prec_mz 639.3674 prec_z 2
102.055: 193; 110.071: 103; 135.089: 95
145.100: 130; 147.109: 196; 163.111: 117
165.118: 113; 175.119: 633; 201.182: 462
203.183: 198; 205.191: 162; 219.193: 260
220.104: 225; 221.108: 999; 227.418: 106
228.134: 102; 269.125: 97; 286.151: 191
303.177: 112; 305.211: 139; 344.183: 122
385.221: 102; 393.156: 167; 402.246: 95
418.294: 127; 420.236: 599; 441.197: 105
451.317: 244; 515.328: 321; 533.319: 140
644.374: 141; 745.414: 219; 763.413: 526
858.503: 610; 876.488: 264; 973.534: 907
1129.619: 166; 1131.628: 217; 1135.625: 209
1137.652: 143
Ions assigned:
- y1 +R, 175.119
- y2 +Q, 303.177
- y3 +V, 402.246
- y4 +L, 515.328
- y5 +E, 644.374
- y6 +T, 745.414
- y7 +L, 858.503
- b1 +(itraq8)-D, 420.236
- b2 +L, 533.319
- b4 +TE, 763.413
- b5 +L, 876.488
- y2-17, 286.151
- y3-17, 385.221
- LTE internal, 344.183
- imm. E, 102.055
- intact tag, 305.211
Peptide candidates:
1. (itraq8)-DLTELVQR, almost certain
Modified residues: an iTRAQ 8-plex tag on the N-terminus
Monoisotopic mass: 1276.7294 Da
Precursor error: -7.1 ppm
Explained intensity: 44%
Cleavages seen: 7 of 7
Taxon: Capra hircus
Stretches of unproven order: none

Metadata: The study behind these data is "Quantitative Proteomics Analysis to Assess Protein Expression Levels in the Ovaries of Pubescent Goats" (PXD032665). The biological source of the sample is Capra hircus. The sample: strain: Anhui white goat; material: ovary; itraq mix: prepubertal and pubertal ovaries. The protease here was trypsin. The mass spectrometer was Q Exactive HF.